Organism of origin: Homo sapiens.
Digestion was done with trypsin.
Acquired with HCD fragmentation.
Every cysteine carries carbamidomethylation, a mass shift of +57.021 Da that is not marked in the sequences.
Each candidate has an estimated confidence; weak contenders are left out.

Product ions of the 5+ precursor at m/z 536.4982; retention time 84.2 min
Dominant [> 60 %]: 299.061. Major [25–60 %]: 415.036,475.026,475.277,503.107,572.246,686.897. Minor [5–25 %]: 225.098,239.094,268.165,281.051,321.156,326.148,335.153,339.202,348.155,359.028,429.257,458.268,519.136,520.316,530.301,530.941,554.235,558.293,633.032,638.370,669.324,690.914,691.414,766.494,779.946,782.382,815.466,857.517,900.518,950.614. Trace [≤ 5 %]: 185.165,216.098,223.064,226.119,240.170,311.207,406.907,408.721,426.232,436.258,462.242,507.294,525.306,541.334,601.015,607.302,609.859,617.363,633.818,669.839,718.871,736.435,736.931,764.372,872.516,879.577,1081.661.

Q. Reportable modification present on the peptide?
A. Negative.

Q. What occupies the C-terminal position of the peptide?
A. K = lysine.

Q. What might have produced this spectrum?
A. SHPYSPLPGLASVPGHMALPRPGVIK
Probability correct: 99%

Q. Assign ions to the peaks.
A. 766.49: y7, 879.58: y8, 950.61: y9, 1081.66: y10, 541.33: y10++, 609.86: y11++, 406.91: y11+++, 638.37: y12++, 686.90: y13++, 458.27: y13+++, 736.44: y14++, 779.95: y15++, 815.47: y16++, 900.52: y18++, 633.03: y19+++, 225.10: b2, 572.25: b5, 335.15: b6++, 782.38: b7, 554.24: b5-H2O, 326.15: b6-H2O++, 764.37: b7-H2O, 268.17: internal LPG, 339.20: internal PGLA, 348.16: internal PYS, 426.23: internal PGLAS, 525.31: internal PGLASV, 558.29: internal PYSPL, 607.30: internal PGHMAL, 736.93: y14++ isotope

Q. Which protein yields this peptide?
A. Fos-related antigen 2 (FOSL2, P15408), residues 79 to 104.

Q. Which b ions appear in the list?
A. b2, b5, b6 and b7.